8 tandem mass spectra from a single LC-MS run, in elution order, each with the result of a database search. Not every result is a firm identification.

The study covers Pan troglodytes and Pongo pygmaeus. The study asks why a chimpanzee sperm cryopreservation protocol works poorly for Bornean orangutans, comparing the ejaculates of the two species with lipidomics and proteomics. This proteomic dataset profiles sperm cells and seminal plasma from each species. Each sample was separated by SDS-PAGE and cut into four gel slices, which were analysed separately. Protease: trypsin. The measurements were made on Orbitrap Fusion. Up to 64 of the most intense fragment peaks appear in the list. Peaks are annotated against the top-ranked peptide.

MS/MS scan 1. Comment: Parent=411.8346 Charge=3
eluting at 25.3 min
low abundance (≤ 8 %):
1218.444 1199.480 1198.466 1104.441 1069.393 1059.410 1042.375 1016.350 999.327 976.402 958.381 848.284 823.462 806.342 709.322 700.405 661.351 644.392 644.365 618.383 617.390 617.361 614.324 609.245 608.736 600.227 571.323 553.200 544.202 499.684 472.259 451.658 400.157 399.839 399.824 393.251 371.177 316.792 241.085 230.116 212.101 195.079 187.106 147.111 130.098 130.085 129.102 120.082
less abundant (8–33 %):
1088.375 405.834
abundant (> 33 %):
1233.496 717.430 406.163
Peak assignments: nothing assigned
Ranking: none found

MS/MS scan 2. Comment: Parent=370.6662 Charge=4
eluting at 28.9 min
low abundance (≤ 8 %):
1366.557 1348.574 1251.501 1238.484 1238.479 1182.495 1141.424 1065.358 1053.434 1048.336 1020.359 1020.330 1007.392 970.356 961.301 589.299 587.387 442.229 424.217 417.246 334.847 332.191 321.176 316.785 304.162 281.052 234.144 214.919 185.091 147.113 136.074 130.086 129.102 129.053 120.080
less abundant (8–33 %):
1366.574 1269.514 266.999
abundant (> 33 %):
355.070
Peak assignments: y11 (1269.514) | y12 (1366.574) | Imm-F (120.080) | y1-H2O (129.102) | y11-H2O (1251.501) | y1 (147.113) | y1-NH3 (130.086) | y3 (332.191) | y12-H2O (1348.574) | y10 (1182.495)
Ranking:
  LPSESSQFPHGQK + a calcium ion in place of two protons (+37.947 Da) (site open) [tentative, 40%]

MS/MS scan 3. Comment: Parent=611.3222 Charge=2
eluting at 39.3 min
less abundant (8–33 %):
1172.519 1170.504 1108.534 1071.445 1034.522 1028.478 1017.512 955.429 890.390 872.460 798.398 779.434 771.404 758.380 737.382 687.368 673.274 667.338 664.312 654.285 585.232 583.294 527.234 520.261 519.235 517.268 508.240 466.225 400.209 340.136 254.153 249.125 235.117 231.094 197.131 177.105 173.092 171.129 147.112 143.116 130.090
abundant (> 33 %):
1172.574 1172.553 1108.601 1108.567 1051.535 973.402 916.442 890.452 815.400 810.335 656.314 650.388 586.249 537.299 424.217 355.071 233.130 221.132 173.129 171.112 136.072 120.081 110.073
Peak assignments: y10 (1108.567) | y9 (1051.535) | y3 (424.217) | y4 (537.299) | b2 (171.112) | y5 (650.388) | y7-NH3 (890.452) | b7-H2O (667.338) | y6 (779.434) | y9-H2O++ (517.268) | a2 (143.116) | y1 (147.112) | y9-NH3 (1034.522)
Ranking:
  LGGSQELLNYK [firm, 99%]
Share of listed intensity explained: 24%
Cleavages seen: 7 of 10
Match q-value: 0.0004
From protein: Semenogelin-2 (SEMG2, P0C7A5)
Cleavage: one end was not made by the enzyme

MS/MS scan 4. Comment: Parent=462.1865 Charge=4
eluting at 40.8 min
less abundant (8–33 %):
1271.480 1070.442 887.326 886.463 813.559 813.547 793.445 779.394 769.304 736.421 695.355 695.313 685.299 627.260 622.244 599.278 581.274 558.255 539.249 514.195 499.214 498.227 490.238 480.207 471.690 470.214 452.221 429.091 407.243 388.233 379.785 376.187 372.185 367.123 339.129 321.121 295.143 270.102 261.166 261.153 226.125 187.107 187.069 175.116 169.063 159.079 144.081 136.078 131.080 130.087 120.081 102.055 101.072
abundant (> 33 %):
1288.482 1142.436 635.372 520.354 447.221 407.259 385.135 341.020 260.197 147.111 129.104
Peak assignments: y1 (147.111) | b10 (1142.436) | y4 (447.221) | b11 (1271.480) | y2 (261.153) | y3-H2O (372.185) | y1-NH3 (130.087) | Imm-E (102.055) | y5-NH3 (558.255) | y9++ (514.195) | y2++ (131.080)
Ranking:
  SNLC(+57.02)ALC(+57.02)IGDEQGENK with a calcium ion in place of two protons (+37.947 Da) (unlocalised) [tentative, 40%]

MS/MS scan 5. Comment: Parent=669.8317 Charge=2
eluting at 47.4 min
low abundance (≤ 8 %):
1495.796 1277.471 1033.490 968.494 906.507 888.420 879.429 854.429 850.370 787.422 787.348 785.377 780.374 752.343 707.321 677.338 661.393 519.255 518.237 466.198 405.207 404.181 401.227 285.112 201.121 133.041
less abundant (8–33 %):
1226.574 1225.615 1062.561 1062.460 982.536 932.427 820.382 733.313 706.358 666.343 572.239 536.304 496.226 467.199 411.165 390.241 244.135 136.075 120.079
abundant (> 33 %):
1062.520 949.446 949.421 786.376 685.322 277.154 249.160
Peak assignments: y8 (949.446) | b2 (277.154) | y9 (1062.520) | a2 (249.160) | y7 (786.376) | y6 (685.322) | Imm-Y (136.075) | b3 (390.241) | y5 (572.239) | y8-NH3 (932.427)
Ranking:
  IYLYTLNDN(-17.03)AR [speculative, 35%]
  IYLYTLN(-17.03)DNAR [speculative, 35%]
The fragments leave the site open.

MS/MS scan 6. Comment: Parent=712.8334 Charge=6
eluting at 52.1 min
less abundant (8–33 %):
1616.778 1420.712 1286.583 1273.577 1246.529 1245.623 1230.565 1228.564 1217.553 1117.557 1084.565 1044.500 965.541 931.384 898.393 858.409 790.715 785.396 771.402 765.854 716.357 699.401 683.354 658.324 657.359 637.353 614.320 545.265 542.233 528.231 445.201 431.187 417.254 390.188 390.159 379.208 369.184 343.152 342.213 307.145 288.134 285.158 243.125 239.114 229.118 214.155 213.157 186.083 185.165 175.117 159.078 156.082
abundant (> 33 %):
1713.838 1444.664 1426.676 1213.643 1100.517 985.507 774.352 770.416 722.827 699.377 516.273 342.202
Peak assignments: y6 (774.352) | b14 (1444.664) | b14++ (722.827) | y4 (516.273) | y13-H2O (1616.778) | b6 (683.354) | y1 (175.117) | y3 (379.208) | b12 (1273.577) | y22-H2O++ (1228.564)
Ranking:
  TPFVTHPGYDTGNGIQLPGTSGQQPSVGQQM(+57.02)IFEEHGFR [speculative, 35%]

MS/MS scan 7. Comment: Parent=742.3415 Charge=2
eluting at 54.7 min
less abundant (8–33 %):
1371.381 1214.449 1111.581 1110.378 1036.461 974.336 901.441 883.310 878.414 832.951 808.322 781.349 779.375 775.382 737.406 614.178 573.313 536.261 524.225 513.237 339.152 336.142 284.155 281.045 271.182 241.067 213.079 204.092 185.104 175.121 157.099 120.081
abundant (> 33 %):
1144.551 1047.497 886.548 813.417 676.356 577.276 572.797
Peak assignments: y6 (813.417) | y9++ (572.797) | y9 (1144.551) | y4 (577.276) | y5 (676.356) | y8 (1047.497) | b2 (241.067) | b9 (1036.461) | y1 (175.121) | Imm-F (120.081) | b5 (524.225)
Ranking:
  C(+39.99)PVPSFHVELC(+57.02)R [fair, 75%]

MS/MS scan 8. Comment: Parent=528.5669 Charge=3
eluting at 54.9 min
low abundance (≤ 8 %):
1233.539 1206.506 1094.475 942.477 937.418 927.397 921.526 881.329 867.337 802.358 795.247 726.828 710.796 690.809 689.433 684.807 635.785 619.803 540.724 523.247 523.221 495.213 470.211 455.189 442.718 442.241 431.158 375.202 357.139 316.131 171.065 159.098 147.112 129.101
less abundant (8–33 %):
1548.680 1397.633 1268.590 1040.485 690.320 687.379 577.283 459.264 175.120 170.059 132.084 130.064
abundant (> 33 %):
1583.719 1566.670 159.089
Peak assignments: parent (1583.719) | Imm-W (159.089) | y12 (1397.633) | y11 (1268.590) | y1 (175.120) | y4 (459.264) | y6 (687.379) | y10++ (577.283) | y9 (1040.485) | y12-H2O++ (690.320) | y12-NH3++ (690.809) | y8 (927.397) | b2 (316.131) | b3 (431.158) | y4-NH3 (442.241) | y8-H2O++ (455.189)
Ranking:
  WEDILSDEVNVAR and a calcium ion in place of two protons (+37.947 Da), position not fixed by the fragments [good, 90%]